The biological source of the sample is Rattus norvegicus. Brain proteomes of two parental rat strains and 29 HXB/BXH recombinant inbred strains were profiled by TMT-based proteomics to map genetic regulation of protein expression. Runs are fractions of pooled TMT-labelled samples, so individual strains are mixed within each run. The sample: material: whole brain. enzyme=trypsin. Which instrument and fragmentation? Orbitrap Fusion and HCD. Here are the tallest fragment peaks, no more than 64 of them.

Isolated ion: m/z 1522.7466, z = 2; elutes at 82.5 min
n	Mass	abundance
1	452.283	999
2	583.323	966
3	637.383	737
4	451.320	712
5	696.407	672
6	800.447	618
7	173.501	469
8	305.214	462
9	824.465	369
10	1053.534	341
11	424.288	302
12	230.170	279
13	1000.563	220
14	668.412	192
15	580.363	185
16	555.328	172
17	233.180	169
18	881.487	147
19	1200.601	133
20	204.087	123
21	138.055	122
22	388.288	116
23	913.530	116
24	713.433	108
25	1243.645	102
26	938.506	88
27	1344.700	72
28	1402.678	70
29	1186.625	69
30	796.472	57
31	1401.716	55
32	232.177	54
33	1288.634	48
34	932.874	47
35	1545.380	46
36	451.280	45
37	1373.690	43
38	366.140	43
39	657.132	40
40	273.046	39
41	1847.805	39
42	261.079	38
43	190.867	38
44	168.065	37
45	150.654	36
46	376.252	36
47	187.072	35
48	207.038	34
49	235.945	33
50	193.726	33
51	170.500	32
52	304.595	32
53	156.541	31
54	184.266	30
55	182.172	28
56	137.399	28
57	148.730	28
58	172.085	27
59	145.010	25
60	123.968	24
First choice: [+304.2071]-FMIQGGDFSNQNGTGGESIYGEK[+304.2071]
Certainty: 0.99
Elemental formula: C120[13C]14H204N30[15N]4O44S
Monoisotopic mass: 3043.4842 Da
Bonds covered: 18 of 22
Order taken from the database: S9-N12, G16-E17
Marked peaks: [(187.072, "GE internal"), (305.214, "tag ion"), (424.288, "a_1+"), (451.320, "y_1+"), (452.283, "b_1+"), (555.328, "a_2+"), (580.363, "y_2+"), (583.323, "b_2+"), (637.383, "y_3+"), (668.412, "a_3+"), (696.407, "b_3+"), (796.472, "a_4+"), (800.447, "y_4+"), (824.465, "b_4+"), (881.487, "b_5+"), (913.530, "y_5+"), (938.506, "b_6+"), (1000.563, "y_6+"), (1053.534, "b_7+"), (1186.625, "y_8+"), (1200.601, "b_8+"), (1243.645, "y_9+"), (1344.700, "y_10+"), (1401.716, "y_11+")]